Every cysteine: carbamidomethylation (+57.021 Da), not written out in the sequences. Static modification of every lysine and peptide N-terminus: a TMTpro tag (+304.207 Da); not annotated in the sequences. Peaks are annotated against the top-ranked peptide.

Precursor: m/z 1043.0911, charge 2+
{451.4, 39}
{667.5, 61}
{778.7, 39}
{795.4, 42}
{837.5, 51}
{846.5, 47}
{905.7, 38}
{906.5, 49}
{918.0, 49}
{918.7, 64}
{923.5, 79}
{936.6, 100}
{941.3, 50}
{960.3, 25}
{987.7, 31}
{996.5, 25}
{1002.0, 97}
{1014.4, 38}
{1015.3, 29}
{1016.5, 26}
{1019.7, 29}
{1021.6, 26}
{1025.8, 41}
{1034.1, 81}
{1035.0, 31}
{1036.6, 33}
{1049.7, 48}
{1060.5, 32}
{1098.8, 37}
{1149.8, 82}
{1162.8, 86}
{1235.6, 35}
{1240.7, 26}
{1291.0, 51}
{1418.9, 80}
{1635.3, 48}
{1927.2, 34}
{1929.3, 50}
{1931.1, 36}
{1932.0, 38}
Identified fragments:
y1: 451.4
y3: 667.5
b5: 837.5
y5: 923.5
b6: 936.6
y6-NH3: 1019.7
a7: 1021.6
p-H2O++: 1034.1
y6: 1036.6
b7: 1049.7
y7: 1149.8
b8: 1162.8
b10: 1418.9
Assignment: QESTSVLLQQSEK [0.99]
Error: +3.2 ppm; Matched intensity: 42%; Backbone bonds with an ion: 6 of 12; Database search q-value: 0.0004; Source protein: Desmoglein-2 (DSG2, Q14126); Position in protein: 549-561; Species: Homo sapiens

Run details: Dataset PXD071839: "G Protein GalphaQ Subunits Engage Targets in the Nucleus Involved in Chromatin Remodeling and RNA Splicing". This one is from Homo sapiens. Enzyme: trypsin. How were the spectra acquired? On Orbitrap Fusion, using CID. Low-resolution MS/MS; allow 0.5 m/z on fragment masses.